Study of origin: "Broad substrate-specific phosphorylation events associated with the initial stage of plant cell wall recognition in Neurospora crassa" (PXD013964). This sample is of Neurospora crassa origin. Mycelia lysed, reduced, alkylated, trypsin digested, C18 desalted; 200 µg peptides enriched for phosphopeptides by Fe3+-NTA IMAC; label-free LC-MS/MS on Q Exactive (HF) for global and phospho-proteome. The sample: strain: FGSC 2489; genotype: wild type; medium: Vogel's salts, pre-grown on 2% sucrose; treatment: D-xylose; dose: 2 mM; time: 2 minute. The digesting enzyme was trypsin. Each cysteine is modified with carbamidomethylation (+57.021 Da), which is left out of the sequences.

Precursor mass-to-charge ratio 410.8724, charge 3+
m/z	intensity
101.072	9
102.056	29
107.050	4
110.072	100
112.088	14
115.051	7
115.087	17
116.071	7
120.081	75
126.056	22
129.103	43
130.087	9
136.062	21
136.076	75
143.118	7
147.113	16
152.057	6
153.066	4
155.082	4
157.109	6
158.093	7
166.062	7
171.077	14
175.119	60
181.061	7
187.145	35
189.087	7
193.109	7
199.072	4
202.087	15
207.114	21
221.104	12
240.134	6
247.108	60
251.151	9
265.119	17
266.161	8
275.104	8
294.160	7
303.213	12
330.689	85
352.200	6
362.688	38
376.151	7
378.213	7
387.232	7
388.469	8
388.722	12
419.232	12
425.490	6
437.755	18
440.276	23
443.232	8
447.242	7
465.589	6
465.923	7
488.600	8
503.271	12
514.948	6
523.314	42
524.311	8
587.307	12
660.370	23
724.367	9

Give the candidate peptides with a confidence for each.
EYTIHM(+15.99)HKR 0.99

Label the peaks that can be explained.
* 175.119 = y1+
* 303.213 = y2+
* 440.276 = y3+
* 587.307 = y4+
* 294.160 = y4++
* 724.367 = y5+
* 362.688 = y5++
* 419.232 = y6++
* 157.109 = y1-H2O+
* 158.093 = y1-NH3+
* 523.314 = y4-CH4SO+
* 660.370 = y5-CH4SO+
* 330.689 = y5-CH4SO++
* 387.232 = y6-CH4SO++
* 275.104 = b2-H2O+
* 376.151 = b3-H2O+
* 102.056 = a1+
* 265.119 = a2+
* 352.200 = int(TIH)
* 110.072 = Imm-H
* 112.088 = Imm-R-NH3
* 136.076 = Imm-Y